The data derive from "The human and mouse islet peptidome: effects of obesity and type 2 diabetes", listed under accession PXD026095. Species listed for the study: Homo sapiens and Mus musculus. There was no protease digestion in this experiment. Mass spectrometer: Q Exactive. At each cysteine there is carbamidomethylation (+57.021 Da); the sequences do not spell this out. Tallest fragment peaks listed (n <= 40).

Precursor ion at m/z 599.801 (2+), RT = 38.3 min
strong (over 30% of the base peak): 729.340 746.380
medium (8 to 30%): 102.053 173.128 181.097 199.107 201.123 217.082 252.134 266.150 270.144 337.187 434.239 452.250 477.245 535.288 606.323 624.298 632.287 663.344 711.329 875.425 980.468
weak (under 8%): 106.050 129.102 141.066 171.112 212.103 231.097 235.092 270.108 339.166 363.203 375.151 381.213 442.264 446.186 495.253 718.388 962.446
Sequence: SLPTAPPAAGTES [good, 90%]
Modifications: none | Formula: C51H83N13O20 | Calculated monoisotopic mass: 1197.5877 Da | Share of listed intensity explained: 67% | Cleavages seen: 5 of 12 | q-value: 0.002 | From protein: Trypsin-2 (PRSS2, P07478) | Taxon: Homo sapiens | Order not fixed by the main ion series: S1-L2, P3-A5, P7-T11
Fragment annotation: 106.050 y_1 | 171.112 internal PT-CO | 173.128 a_2 | 181.097 internal PT-H2O | 199.107 internal PT | 201.123 b_2 | 217.082 y_2-H2O | 231.097 internal TE | 235.092 y_2 | 252.134 internal PTA-H2O | 266.150 internal APP | 270.144 internal PTA | 337.187 internal APPA | 375.151 y_4-H2O | 381.213 b_4-H2O | 446.186 y_5-H2O | 452.250 b_5-H2O | 495.253 internal PPAAGT | 535.288 internal PTAPPA | 632.287 y_7 | 711.329 y_8-H2O | 729.340 y_8 | 980.468 y_11-H2O